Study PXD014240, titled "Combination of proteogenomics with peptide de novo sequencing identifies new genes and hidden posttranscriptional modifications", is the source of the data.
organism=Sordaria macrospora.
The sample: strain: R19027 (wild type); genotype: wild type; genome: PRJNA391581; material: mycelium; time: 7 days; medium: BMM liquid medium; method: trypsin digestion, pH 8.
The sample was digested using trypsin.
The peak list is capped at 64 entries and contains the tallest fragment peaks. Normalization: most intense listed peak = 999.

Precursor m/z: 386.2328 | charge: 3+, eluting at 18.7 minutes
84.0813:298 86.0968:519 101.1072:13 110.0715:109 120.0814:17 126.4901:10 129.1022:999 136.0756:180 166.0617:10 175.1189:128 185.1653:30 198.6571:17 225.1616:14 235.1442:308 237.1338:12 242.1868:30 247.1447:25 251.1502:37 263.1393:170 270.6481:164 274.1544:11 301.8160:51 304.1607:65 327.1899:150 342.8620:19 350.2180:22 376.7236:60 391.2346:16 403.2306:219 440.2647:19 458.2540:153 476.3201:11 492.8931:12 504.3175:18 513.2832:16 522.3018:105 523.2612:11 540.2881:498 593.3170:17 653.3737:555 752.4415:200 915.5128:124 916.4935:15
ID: LKYVIHVER, 0.99
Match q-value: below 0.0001
Protein match: KOW domain-containing protein (SMACR_07803, A0A8S8ZH19)
Residues: 172-180
Protein's organism: Sordaria macrospora
Observed mass: 1155.677 Da
Residues whose order the peaks leave open: none
Peak annotations: 175.1189 [y1 +R], 304.1607 [y2 +E], 403.2306 [y3 +V], 540.2881 [y4 +H], 270.6481 [y4++], 653.3737 [y5 +I], 327.1899 [y5++], 752.4415 [y6 +V], 376.7236 [y6++], 915.5128 [y7 +Y], 458.2540 [y7++], 522.3018 [y8++ +K], 242.1868 [b2 +LK], 504.3175 [b4 +YV], 523.2612 [y4-NH3], 225.1616 [b2-NH3], 476.3201 [a4], 235.1442 [internal-YV-CO], 237.1338 [internal-HV], 251.1502 [internal-IH], 263.1393 [internal-YV], 350.2180 [internal-VIH], 391.2346 [internal-KYV], 513.2832 [internal-YVIH], 84.0813 [immonium K-NH3], 86.0968 [immonium L/I], 101.1072 [immonium K], 110.0715 [immonium H], 136.0756 [immonium Y]